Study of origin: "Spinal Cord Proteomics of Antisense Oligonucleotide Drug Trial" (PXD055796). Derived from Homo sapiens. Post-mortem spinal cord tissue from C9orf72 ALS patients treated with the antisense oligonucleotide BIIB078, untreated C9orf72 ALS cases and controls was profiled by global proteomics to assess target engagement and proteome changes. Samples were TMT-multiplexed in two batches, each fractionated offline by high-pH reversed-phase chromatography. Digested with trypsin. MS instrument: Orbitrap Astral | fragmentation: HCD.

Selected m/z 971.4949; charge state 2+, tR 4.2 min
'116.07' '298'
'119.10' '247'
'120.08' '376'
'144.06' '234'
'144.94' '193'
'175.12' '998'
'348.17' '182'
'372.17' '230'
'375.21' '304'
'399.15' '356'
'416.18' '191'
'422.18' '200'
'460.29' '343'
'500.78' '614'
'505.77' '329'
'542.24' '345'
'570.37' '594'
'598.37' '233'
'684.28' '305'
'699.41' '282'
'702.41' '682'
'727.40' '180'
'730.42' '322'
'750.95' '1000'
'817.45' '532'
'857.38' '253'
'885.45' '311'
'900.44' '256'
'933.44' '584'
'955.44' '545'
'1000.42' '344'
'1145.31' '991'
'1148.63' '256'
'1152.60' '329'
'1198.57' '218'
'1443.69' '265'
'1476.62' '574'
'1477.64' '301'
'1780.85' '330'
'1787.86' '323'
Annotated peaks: 175.12 = y1 | 399.15 = int. PGED | 460.29 = y4 | 505.77 = b7++ | 570.37 = a3 | 598.37 = b3 | 699.41 = a4 | 702.41 = y6 | 727.40 = b4 | 817.45 = y7 | 1198.57 = y11-NH3 | 1443.69 = y13
Sequence: [TMTpro]-GHVEPGEDDLETALR
Assignment confidence: high, 99%
Mass error: -0.6 ppm
Species: Homo sapiens
Observed mass: 1940.975 Da
Order taken from the database: G1-H2, P5-E7, L10-E11, T12-L14